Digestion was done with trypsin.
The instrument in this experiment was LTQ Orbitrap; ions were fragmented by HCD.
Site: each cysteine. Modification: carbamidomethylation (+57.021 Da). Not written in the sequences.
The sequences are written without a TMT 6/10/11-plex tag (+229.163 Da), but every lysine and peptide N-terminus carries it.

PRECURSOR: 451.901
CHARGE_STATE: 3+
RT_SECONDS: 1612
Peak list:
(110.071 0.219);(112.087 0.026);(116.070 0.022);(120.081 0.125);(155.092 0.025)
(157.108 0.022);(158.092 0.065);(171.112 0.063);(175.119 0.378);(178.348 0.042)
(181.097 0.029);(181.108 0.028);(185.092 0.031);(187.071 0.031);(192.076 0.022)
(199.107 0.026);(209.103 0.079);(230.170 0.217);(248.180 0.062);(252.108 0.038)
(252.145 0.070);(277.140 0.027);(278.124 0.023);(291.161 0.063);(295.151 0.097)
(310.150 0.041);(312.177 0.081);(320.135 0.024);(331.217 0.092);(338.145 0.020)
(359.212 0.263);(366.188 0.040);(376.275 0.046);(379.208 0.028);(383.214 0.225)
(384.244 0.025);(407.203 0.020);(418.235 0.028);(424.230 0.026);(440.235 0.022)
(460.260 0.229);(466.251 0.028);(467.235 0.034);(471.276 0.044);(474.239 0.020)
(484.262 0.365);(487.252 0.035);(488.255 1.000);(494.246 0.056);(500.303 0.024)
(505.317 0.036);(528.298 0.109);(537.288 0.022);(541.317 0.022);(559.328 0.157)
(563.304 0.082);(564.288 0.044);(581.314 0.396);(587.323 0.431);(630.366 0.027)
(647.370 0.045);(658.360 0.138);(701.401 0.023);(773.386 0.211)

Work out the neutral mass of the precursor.
With 1.00728 as the proton mass, (m/z − 1.00728) × 3 = 1352.681 Da.

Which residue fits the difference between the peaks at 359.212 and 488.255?
A difference of 129.043 is observed; it matches glutamate (E), residue mass 129.043.

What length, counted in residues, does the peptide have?
10 residues.

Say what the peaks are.
b2 488.255 | b3 587.323 | y5 581.314 | y1 175.119 | y4 484.262 | b1 359.212 | a2 460.260 | y3 383.214 | imm H 110.071 | whole tag 230.170 | b5 773.386 | a3 559.328 | b4 658.360 | y2-NH3 295.151 | a1 331.217 | y5-H2O 563.304 | y2 312.177 | int(AH) 209.103 | y1-NH3 158.092 | int(VA) 171.112 | y5²⁺ 291.161 | y5-NH3 564.288 | int(TAH) 310.150 | y3-NH3 366.188 | y4-NH3 467.235 | int(AD) 187.071 | int(PT-H2O) 181.097 | y4-H2O 466.251 | int(AH-CO) 181.108 | a4 630.366 | imm R-NH3 112.087 | int(PT) 199.107 | y1-H2O 157.108 | int(PTAH) 407.203

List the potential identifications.
- EEVADPTAHR	99%

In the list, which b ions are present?
b1, b2, b3, b4 and b5.

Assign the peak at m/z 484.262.
The peak at m/z 484.262 is y4: the last 4 residues (TAHR), charge 1+.